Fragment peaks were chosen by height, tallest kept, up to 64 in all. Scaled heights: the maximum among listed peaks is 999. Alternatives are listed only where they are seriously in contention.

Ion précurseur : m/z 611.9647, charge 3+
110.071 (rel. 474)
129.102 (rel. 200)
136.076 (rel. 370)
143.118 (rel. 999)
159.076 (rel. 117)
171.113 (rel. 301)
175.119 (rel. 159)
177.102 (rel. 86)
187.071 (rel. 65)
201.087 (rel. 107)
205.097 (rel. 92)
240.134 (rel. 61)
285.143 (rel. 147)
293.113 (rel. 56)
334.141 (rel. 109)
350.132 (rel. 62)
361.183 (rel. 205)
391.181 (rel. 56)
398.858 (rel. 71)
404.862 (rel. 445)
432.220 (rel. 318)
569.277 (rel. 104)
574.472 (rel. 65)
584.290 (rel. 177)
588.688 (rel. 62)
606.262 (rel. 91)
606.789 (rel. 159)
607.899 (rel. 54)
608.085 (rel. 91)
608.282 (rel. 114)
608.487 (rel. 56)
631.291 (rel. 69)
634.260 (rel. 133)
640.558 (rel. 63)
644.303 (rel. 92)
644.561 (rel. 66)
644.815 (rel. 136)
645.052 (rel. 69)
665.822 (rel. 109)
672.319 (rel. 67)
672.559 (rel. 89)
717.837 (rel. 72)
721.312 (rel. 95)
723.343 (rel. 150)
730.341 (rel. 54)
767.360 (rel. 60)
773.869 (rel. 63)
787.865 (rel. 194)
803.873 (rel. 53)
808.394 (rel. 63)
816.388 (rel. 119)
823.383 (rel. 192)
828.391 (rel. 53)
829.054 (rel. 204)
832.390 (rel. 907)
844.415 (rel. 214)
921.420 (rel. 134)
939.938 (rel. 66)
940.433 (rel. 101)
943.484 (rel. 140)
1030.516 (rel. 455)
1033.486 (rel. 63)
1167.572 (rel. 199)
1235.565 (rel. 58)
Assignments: 631.291 y6; 844.415 y8 +GR; 943.484 y9 +V; 1030.516 y10 +S; 1167.572 y11 +H; 584.290 y11²⁺; 665.822 y12²⁺ +Y; 730.341 y13²⁺ +E; 803.873 y14²⁺ +F; 832.390 y15²⁺ +G; 171.113 b2 +AV; 808.394 b15²⁺; 201.087 y2-H2O; 823.383 y15-H2O²⁺; 143.118 a2; 177.102 int(GF-CO); 205.097 int(GF); 293.113 int(EY); 334.141 int(GFE); 110.071 imm(H); 136.076 imm(Y)
Putative peptide: AVGFEYHSVGRPSVEEA
Estimated probability: 0.99
Also possible: none found
Monoisotopic mass: 1832.8693 Da; Precursor mass error: +1.6 ppm; Intensity explained: 52%; Backbone bonds with an ion: 10 of 16; Precursor neutral mass: 1832.872 Da

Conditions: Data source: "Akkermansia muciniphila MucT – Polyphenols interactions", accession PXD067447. Origin (species): Akkermansia muciniphila ATCC BAA-835. Experimental condition: strain: MucT (ATCC BAA-835); material: cells; medium: basal medium; treatment: vehicle control; time: 21 h. Cleavage enzyme: trypsin. Peptides were fragmented with HCD and the spectra were recorded on Orbitrap Exploris 480.